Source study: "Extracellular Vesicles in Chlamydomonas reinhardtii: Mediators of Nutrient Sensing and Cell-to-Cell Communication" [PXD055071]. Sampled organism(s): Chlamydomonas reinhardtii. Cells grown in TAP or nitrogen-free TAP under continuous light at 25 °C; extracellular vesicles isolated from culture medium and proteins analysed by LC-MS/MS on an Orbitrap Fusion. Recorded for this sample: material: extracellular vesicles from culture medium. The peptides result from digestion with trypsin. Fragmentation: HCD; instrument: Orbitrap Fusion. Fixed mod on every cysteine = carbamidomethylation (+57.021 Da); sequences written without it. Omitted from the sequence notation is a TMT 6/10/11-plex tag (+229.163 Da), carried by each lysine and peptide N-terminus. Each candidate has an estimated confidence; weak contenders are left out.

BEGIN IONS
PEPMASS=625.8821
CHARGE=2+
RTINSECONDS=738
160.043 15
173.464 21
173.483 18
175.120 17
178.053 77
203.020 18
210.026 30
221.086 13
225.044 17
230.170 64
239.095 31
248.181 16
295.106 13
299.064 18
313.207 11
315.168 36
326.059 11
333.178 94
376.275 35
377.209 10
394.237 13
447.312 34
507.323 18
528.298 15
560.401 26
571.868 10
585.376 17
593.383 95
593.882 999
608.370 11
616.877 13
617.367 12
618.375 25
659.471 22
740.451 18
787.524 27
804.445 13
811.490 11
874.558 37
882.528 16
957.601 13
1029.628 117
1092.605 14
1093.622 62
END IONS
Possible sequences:
  M[Oxidation]SQVIAK, 90%
Molecular formula: C49[13C]8H101N11[15N]2O15S
Precursor mass error: +2.1 ppm
Protein: NADH-cytochrome b5 reductase (CHLRE_03g145547v5, A0A2K3DVA5)
Residues: 129-135
Taxon: Chlamydomonas reinhardtii
Measured neutral mass: 1249.750 Da
Ions assigned: 376.275 = y1; 447.312 = y2; 560.401 = y3; 659.471 = y4; 787.524 = y5; 874.558 = y6; 377.209 = b1; 804.445 = b5; 528.298 = b3-CH4SO; 740.451 = b5-CH4SO; 811.490 = b6-CH4SO; 593.882 = p-CH4SO(2+); 616.877 = p-H2O(2+); 617.367 = p-NH3(2+); 230.170 = cleaved tag